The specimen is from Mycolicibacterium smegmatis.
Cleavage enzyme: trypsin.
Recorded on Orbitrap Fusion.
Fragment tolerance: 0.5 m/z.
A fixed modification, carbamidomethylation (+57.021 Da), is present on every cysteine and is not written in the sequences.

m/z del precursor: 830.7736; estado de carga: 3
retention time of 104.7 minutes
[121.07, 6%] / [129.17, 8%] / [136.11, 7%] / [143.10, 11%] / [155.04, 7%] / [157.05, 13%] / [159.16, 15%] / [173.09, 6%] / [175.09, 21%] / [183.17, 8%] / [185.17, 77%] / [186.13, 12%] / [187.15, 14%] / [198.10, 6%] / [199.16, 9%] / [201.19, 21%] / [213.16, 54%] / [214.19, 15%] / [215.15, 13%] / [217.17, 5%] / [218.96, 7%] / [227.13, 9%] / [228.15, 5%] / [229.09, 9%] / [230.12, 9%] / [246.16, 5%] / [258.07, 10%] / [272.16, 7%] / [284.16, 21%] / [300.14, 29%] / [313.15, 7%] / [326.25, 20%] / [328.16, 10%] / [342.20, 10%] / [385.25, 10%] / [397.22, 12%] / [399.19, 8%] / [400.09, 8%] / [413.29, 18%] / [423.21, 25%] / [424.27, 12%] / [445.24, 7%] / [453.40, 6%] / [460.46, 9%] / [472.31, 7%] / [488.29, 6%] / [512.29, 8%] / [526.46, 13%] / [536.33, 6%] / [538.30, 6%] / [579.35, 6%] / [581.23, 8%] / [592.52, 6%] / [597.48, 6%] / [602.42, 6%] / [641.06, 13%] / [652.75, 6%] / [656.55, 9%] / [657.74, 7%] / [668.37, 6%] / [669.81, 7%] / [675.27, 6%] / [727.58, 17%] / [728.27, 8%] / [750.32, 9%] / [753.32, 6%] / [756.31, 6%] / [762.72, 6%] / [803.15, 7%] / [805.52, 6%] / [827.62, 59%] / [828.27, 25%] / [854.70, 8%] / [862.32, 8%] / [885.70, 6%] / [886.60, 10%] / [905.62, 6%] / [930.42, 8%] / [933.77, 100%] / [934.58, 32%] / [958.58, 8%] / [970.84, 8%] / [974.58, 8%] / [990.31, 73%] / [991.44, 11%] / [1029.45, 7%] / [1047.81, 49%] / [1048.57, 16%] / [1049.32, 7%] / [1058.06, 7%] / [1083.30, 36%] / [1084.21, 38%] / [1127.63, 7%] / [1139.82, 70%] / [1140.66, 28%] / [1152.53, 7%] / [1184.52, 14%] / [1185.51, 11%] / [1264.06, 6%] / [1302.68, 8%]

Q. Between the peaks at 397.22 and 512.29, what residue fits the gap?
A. The gap equals 115.07 and corresponds to aspartate (D), which has a residue mass of 115.03.

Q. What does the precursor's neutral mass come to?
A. 2489.299 Da, from (m/z − 1.00728) × 3.

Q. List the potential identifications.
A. VILADLPDAELRPFVATMDFTR (very high)

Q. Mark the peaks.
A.
175.09: y1 +R
423.21: y3 +FT
538.30: y4 +D
1184.52: y10
727.58: y12++ +LR
827.62: y14++ +AE
933.77: y16++ +PD
990.31: y17++ +L
1047.81: y18++ +D
1083.30: y19++ +A
1139.82: y20++ +L
213.16: b2 +VI
326.25: b3 +L
397.22: b4 +A
199.16: b4++
512.29: b5 +D
157.05: y1-H2O
753.32: y6-NH3
185.17: a2
1185.51: y10 isotope

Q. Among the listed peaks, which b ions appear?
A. b2, b3, b4 and b5.

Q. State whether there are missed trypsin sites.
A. No missed sites.